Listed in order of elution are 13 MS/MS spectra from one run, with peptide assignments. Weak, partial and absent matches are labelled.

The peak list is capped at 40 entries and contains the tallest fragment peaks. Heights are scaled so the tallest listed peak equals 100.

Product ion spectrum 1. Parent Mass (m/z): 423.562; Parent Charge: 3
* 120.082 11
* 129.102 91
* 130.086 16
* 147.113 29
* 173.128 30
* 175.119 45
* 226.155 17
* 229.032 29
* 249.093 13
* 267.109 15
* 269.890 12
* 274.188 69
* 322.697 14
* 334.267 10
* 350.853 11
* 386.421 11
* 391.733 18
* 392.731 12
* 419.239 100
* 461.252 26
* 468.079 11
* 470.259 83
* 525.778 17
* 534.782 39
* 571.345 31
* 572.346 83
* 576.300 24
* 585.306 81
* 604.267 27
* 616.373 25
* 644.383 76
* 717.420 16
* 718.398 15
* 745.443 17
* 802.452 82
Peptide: VTEHGTPKPFR
Assignment confidence: high
Chemical formula: C57H89N17O16
From protein: Rho guanine nucleotide exchange factor 12 (ARHGEF12, Q9NZN5)
Peak identities:
419.239 → y3
470.259 → y8²⁺
802.452 → y7
585.306 → y10²⁺
644.383 → y5
175.119 → y1
534.782 → y9²⁺
173.128 → a2
461.252 → y8-H2O²⁺
576.300 → y10-H2O²⁺
525.778 → y9-H2O²⁺
226.155 → internal PK
267.109 → internal EH
322.697 → y5²⁺
120.082 → Imm-F

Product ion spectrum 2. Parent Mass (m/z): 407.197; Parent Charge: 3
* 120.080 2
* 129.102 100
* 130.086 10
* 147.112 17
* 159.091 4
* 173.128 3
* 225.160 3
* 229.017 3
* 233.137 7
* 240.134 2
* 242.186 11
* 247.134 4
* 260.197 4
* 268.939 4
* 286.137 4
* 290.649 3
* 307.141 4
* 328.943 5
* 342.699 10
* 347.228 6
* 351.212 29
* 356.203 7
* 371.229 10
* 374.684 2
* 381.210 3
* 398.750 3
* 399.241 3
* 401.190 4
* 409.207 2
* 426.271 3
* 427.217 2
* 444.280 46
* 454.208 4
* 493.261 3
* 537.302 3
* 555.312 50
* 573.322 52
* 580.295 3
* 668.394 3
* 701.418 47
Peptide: RAQHSWFC(+57.02)K
Assignment confidence: fairly high
Chemical formula: C54H78N18O13S
From protein: PHD finger protein 24 (PHF24, Q9UPV7)
Peak identities:
129.102 → y1-H2O
147.112 → y1
130.086 → y1-NH3
356.203 → b3
401.190 → precursor-H2O³⁺
307.141 → y2
247.134 → b4²⁺
159.091 → Imm-W
454.208 → y3
493.261 → b4
290.649 → b5²⁺
580.295 → b5
120.080 → Imm-F
374.684 → b6-H2O²⁺
Another precursor seems to contribute: LKEPSLK (2+, m/z 407.75): b2 242.186, y2 260.197, y3 347.228, b3 371.229, y4 444.280, b5 555.312, y5 573.322, b6 668.394, y6 701.418

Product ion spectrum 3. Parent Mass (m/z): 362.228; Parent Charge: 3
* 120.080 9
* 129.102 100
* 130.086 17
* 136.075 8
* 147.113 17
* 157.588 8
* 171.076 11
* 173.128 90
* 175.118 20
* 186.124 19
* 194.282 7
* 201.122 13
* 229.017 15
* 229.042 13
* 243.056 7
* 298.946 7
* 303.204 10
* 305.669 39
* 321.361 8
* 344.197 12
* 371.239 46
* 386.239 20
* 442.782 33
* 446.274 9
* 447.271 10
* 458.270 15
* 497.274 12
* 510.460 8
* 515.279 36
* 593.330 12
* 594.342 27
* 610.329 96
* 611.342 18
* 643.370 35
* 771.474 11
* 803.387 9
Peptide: SLLKKPDGVK
Assignment confidence: high
Chemical formula: C49H89N13O14
From protein: Calcium/calmodulin-dependent protein kinase type II subunit delta (CAMK2D, Q13557)
Peak identities:
129.102 → y1-H2O
173.128 → a2
515.279 → y5
643.370 → y6
442.782 → y8²⁺
386.239 → y7²⁺
130.086 → y1-NH3
147.113 → y1
201.122 → b2
497.274 → y5-H2O
771.474 → y7
303.204 → y3

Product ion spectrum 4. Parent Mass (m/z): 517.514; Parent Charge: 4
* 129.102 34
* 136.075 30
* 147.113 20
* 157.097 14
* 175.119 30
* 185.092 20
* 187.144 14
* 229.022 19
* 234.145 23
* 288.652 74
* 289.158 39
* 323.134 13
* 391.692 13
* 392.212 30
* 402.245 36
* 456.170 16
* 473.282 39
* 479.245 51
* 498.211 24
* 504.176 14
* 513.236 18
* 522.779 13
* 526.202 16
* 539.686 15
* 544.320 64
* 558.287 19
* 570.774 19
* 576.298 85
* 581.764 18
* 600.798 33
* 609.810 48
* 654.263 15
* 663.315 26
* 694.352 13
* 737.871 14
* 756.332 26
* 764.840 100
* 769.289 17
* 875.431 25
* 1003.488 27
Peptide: ETQDPLKLHSSPASPSSASK
Assignment confidence: fairly high
Chemical formula: C87H143N25O33
From protein: Protein bassoon (BSN, Q9UPA5)
Peak identities:
576.298 → y6
288.652 → y6²⁺
479.245 → y5
609.810 → b11-H2O²⁺
129.102 → y1-H2O
392.212 → y4
234.145 → y2
147.113 → y1
558.287 → y6-H2O
456.170 → b4-H2O
737.871 → b14-NH3²⁺
522.779 → b9-H2O²⁺
694.352 → b13-NH3²⁺

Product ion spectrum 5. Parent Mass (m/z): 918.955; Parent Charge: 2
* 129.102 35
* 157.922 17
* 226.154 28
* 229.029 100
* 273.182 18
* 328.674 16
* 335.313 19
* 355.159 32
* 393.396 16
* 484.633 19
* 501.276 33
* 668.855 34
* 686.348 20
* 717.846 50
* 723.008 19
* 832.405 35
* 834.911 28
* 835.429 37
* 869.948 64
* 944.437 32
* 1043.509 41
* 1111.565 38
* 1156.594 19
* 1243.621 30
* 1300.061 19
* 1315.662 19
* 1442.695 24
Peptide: PAPEQASLVEEGQPQTR
Assignment confidence: high
Chemical formula: C77H125N23O29
From protein: Plakophilin-4 (PKP4, Q99569)
Peak identities:
1043.509 → y9
501.276 → y4
355.159 → internal PEQ
944.437 → y8
1243.621 → y11
834.911 → y15²⁺
1442.695 → y13
686.348 → y6
1156.594 → y10

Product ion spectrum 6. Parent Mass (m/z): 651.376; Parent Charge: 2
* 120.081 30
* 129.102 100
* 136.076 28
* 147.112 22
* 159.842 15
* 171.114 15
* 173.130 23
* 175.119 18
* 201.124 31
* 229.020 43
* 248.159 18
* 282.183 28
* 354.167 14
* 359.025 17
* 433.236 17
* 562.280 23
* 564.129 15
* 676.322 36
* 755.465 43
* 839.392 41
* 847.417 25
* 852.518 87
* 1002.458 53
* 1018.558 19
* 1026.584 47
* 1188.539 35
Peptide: KFSSPPPLSITK
Assignment confidence: fairly high
Chemical formula: C61H100N14O17
From protein: Ras-specific guanine nucleotide-releasing factor 1 (RASGRF1, Q13972)
Peak identities:
129.102 → y1-H2O
852.518 → y8
1026.584 → y10
755.465 → y7
120.081 → Imm-F
147.112 → y1
248.159 → y2

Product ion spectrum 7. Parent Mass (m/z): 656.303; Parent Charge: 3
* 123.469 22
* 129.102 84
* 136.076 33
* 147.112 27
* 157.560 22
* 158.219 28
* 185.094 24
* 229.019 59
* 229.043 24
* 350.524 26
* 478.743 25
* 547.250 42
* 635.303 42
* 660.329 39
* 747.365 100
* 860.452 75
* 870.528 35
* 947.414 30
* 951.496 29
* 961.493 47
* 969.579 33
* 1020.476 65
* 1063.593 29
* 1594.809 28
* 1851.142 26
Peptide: SKNDC(+57.02)TQLC(+57.02)LSLNEER
Assignment confidence: fairly high
Chemical formula: C77H131N25O31S2
From protein: Leucine zipper protein 1 (LUZP1, Q86V48)
Peak identities:
747.365 → y6
860.452 → y7
1020.476 → y8
547.250 → y4
660.329 → y5
947.414 → b8

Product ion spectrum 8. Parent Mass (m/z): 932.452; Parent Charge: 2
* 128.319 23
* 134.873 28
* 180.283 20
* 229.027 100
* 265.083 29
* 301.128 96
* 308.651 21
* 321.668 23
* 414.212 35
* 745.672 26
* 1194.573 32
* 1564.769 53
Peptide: YHLQQNVQFSEDTVR
Assignment confidence: low
Peak identities:
301.128 → b2
414.212 → b3
1194.573 → y10

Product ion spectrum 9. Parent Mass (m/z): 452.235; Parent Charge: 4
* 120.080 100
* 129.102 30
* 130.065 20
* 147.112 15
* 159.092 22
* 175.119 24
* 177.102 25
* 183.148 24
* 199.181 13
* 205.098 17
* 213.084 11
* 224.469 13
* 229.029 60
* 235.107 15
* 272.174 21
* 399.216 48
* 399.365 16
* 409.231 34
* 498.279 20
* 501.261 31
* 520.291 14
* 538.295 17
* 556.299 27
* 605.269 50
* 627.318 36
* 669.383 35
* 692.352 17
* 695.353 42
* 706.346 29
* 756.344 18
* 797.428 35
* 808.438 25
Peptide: FKVSDEVGFGLEHVSR
Assignment confidence: fairly high
Chemical formula: C81H124N22O25
From protein: Phosphofurin acidic cluster sorting protein 1 (PACS1, Q6VY07)
Peak identities:
120.080 → Imm-F
399.216 → y7²⁺
627.318 → y5
797.428 → y7
501.261 → y9²⁺
706.346 → b6
175.119 → y1
498.279 → y4

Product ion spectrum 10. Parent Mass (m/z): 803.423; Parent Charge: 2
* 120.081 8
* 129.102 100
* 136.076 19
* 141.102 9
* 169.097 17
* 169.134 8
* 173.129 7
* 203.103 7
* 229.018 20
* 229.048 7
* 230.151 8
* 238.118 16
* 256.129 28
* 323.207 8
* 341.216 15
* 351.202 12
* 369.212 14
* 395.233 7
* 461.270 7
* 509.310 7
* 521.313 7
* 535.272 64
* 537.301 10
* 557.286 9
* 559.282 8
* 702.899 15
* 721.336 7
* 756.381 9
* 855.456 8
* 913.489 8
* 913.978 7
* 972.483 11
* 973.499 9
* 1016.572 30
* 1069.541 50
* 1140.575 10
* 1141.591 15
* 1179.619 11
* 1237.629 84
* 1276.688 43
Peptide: APSLPAPPYAGAPGSPR
Assignment confidence: fairly high
Chemical formula: C73H112N20O21
From protein: Ankyrin repeat domain-containing protein 34A (ANKRD34A, Q69YU3)
Peak identities:
1237.629 → y13
535.272 → y11²⁺
1069.541 → y11
256.129 → b3
136.076 → Imm-Y
169.097 → b2
238.118 → b3-H2O
341.216 → a4
369.212 → b4
351.202 → b4-H2O
972.483 → y10
1140.575 → y12
537.301 → b6
141.102 → a2
509.310 → a6

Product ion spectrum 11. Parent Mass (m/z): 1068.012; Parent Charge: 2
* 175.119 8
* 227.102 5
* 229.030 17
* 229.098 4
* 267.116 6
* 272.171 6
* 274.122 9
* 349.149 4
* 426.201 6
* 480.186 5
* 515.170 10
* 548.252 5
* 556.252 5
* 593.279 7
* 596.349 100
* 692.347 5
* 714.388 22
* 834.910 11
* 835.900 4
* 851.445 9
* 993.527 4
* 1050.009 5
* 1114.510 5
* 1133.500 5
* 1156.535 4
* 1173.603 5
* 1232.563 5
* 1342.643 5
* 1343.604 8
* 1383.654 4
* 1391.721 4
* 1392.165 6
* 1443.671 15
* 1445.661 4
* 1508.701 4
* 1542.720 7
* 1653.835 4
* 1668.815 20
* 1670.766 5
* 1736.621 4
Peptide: MYANLVTGEC(+57.02)VWDPPAGVR
Assignment confidence: fairly high
Chemical formula: C94H143N25O28S2
From protein: Rho GTPase-activating protein 39 (ARHGAP39, Q9C0H5)
Peak identities:
596.349 → y6
1443.671 → y13
175.119 → y1
593.279 → b5
1542.720 → y14
267.116 → a2
1342.643 → y12
480.186 → b4
692.347 → b6
1156.535 → y10
349.149 → internal YAN

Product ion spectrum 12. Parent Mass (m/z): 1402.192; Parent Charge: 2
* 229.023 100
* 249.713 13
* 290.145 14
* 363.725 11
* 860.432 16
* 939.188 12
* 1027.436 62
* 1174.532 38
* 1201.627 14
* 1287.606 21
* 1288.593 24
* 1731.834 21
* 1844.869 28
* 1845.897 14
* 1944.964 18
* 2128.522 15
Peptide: EVLSGFQVVLEDTVLFPEGGGQPDDR
Assignment confidence: low
Peak identities:
1027.436 → y10
1174.532 → y11
1844.869 → y17
1287.606 → y12
1201.627 → b11
290.145 → y2

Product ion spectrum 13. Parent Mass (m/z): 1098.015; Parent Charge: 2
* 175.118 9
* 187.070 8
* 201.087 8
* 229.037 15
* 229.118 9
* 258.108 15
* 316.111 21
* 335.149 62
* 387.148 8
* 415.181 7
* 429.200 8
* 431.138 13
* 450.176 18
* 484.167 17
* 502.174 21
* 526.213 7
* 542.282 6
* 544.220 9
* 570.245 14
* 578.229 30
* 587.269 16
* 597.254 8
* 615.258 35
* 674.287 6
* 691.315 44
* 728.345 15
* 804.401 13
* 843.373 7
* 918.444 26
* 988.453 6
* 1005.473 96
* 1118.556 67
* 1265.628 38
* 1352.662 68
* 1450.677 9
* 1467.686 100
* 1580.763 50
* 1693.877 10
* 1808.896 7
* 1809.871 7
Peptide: ADAEDLLDSFLSNILQDC(+57.02)R
Assignment confidence: high
Chemical formula: C92H147N25O35S
From protein: MMS19 nucleotide excision repair protein homolog (MMS19, Q96T76)
Peak identities:
1467.686 → y12
1005.473 → y8
1352.662 → y11
1118.556 → y9
335.149 → y2
1580.763 → y13
691.315 → y5
1265.628 → y10
615.258 → b6
578.229 → y4
918.444 → y7
502.174 → b5
316.111 → internal DAE
450.176 → y3
484.167 → b5-H2O
587.269 → a6
728.345 → b7
258.108 → b3
804.401 → y6
431.138 → internal DAED
1693.877 → y14
229.118 → internal DL
1450.677 → y12-NH3
175.118 → y1
187.070 → b2
201.087 → internal AE
429.200 → internal AEDL
387.148 → b4
597.254 → b6-H2O
1808.896 → y15
843.373 → b8
674.287 → y5-NH3
988.453 → y8-NH3

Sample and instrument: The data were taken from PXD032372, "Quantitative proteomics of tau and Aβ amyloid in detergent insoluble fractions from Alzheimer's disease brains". Biological source: Homo sapiens. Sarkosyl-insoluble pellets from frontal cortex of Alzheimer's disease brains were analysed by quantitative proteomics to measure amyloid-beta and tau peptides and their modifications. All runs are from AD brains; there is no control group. 1% sarkosyl extraction of frontal cortex, 100,000g pellet, trypsin or Lys-N digestion, stable isotope labelled standards, label-free LC-MS/MS on Orbitrap. Proteolytic enzyme: trypsin. For these measurements the instrument was Orbitrap Eclipse and fragmentation was done by HCD.